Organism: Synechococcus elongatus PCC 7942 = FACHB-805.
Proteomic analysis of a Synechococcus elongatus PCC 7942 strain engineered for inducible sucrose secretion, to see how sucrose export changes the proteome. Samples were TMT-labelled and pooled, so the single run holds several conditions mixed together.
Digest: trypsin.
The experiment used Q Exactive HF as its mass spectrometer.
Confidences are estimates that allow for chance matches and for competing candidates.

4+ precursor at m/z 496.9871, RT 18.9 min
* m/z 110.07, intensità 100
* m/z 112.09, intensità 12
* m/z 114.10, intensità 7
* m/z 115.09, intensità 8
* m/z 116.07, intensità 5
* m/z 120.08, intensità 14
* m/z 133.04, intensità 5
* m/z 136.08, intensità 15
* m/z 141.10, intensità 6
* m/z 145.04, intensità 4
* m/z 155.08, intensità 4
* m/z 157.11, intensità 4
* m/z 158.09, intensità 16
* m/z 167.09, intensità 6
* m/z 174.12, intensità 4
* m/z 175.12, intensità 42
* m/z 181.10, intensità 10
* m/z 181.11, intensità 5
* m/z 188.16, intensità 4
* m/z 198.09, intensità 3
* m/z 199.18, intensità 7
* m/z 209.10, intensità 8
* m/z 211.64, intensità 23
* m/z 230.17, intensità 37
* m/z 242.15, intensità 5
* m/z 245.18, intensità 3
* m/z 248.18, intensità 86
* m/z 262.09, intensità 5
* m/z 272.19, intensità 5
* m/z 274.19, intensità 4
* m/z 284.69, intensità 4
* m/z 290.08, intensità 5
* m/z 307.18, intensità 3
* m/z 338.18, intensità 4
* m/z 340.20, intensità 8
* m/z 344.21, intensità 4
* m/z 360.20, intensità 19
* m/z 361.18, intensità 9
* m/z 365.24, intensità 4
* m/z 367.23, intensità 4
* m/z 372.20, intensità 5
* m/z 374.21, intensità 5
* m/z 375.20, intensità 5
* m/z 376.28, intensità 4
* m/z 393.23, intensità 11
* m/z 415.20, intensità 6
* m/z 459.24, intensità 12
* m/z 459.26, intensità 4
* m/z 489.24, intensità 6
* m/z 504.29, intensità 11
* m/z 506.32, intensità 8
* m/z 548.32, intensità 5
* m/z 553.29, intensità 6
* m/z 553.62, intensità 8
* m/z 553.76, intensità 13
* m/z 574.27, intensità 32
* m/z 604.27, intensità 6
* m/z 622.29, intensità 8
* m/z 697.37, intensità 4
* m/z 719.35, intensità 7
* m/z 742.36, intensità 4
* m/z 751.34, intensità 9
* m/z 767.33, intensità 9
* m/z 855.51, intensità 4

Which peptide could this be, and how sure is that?
(+229.16)-NDDPAHAC(+57.02)RPFDQGR
Confidence in the match: 99%

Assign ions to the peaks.
y1 +R	175.12
y3 +QG	360.20
y5 +FD	622.29
y6 +P	719.35
y9^2+ +AC(+57.02)R	553.76
y10^3+ +H	415.20
b1 +(+229.16)-N	344.21
b2 +D	459.24
b3 +D	574.27
b5 +PA	742.36
y1-18	157.11
y1-17	158.09
immonium H	110.07
immonium R-17	112.09
immonium F	120.08
immonium C(cam)	133.04
whole tag	230.17

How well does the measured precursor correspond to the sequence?
The m/z calculates to 496.9866, so the error is +1.0 ppm.

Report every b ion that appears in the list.
b1, b2, b3 and b5.

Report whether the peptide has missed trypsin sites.
It has none.

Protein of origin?
3-oxoacyl-[acyl-carrier-protein] synthase 2 (Synpcc7942_0537, Q31QV0), residues 216 to 230.